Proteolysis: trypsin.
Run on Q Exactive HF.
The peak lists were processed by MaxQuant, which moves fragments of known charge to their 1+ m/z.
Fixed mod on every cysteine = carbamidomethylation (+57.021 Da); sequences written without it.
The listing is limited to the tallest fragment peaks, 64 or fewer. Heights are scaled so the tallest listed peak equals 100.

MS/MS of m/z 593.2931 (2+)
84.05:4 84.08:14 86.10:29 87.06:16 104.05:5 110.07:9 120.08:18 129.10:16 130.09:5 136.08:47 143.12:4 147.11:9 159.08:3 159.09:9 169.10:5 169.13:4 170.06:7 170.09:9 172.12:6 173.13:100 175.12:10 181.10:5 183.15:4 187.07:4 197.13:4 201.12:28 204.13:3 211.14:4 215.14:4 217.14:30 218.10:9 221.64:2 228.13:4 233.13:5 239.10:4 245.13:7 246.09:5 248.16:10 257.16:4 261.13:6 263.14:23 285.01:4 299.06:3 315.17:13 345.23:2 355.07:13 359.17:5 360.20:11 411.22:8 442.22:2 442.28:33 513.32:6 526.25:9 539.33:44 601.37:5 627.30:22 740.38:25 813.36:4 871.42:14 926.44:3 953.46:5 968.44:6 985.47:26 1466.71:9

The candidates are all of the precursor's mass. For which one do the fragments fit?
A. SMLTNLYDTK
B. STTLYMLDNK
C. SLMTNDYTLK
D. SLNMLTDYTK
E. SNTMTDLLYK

Answer: D
Count the b and y ions that match: 3 for A, 1 for B, 3 for C, 10 for D and 1 for E.

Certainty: 99%
Ions assigned:
147.11  y1 +K
248.16  y2 +T
411.22  y3 +Y
526.25  y4 +D
627.30  y5 +T
740.38  y6 +L
871.42  y7 +M
985.47  y8 +N
201.12  b2 +SL
315.17  b3 +N
129.10  y1-18
130.09  y1-17
968.44  y8-17
173.13  a2
197.13  int(LT-18)
215.14  int(LT)
217.14  int(ML-28)
218.10  int(NM-28)
228.13  int(LN)
245.13  int(ML)
246.09  int(NM)
359.17  int(LNM)
84.08  imm K-17
86.10  imm L/I
87.06  imm N
104.05  imm M
136.08  imm Y